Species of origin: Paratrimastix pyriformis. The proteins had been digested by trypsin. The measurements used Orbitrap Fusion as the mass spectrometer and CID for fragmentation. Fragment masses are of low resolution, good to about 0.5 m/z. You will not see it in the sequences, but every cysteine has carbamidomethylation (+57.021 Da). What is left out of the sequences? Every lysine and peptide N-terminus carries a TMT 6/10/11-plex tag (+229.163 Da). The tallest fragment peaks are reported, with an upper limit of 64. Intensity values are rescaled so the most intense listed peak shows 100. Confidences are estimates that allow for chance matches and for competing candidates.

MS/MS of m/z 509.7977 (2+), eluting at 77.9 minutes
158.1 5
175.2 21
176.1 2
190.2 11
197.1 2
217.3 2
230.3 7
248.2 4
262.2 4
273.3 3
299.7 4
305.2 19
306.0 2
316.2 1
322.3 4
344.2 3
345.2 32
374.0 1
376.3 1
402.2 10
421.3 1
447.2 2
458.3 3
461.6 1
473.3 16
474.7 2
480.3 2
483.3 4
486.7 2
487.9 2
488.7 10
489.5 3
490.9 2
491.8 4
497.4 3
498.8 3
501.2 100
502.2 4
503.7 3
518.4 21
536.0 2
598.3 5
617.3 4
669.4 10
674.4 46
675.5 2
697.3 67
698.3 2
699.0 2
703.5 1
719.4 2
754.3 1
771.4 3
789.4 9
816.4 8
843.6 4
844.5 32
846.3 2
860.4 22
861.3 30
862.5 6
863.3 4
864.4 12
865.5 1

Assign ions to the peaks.
175.2 = y1 +R | 322.3 = y2 +F | 518.4 = y4 +PV | 617.3 = y5 +V | 674.4 = y6 +G | 345.2 = b1 +D | 402.2 = b2 +G | 598.3 = b4 +VP | 697.3 = b5 +V | 844.5 = b6 +F | 158.1 = y1-NH3 | 305.2 = y2-NH3 | 483.3 = b3-H2O | 473.3 = a3 | 669.4 = a5 | 675.5 = y6 isotope | 698.3 = b5 isotope

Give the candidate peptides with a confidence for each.
DGVPVFR
Assignment confidence: high

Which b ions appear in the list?
b1, b2, b4, b5 and b6.

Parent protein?
Phospholipase D3 (PAPYR_9771, A0ABQ8U7I6), residues 472 to 478.